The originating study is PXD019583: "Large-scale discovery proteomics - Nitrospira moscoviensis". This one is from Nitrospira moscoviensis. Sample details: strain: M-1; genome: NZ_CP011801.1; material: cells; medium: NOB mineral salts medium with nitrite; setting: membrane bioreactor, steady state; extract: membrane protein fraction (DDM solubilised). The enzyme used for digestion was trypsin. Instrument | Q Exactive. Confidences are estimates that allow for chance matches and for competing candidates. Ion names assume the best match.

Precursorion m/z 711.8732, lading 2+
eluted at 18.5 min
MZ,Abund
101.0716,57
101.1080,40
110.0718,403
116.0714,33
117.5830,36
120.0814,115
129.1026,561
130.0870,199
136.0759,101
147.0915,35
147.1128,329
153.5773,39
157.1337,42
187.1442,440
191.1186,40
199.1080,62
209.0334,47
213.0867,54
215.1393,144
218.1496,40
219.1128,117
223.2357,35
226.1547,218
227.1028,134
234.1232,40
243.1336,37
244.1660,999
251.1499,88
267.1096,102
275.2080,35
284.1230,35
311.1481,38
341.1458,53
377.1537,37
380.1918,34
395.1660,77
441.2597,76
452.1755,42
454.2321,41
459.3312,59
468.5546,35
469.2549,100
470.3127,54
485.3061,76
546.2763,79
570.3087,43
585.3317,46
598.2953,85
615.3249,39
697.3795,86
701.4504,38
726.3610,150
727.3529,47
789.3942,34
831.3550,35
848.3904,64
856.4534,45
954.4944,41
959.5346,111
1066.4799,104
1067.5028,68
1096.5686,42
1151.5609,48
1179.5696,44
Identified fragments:
  101.0716 imm(Q)
  101.1080 imm(K)
  110.0718 imm(H)
  120.0814 imm(F)
  129.1026 y1-18
  130.0870 y1-17
  147.1128 y1
  191.1186 a2
  213.0867 internal PD
  219.1128 b2
  226.1547 y2-18
  244.1660 y2
  251.1499 internal LH
  267.1096 internal HE
  284.1230 internal PDA
  341.1458 internal QPD
  377.1537 internal HEQ-18
  380.1918 internal LHE
  395.1660 internal HEQ
  441.2597 a4
  454.2321 internal PDAGL
  469.2549 b4
  485.3061 y5
  546.2763 y10(2+)
  598.2953 b5
  697.3795 y7
  726.3610 b6
  954.4944 y9
  1066.4799 b10
  1179.5696 b11
Rank 1: FALHEQPDAGLPK (confidence 0.99)
Modifications: none
Precursor mass error: +1.1 ppm
Intensity explained: 67%
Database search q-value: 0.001
From protein: TRAM domain-containing protein (NITMOv2_3471, A0A0K2GFY0)
Position in protein: 118-130
Neutral mass: 1421.732 Da
Residues the ladder does not order: F1-A2, P7-D8, A9-G10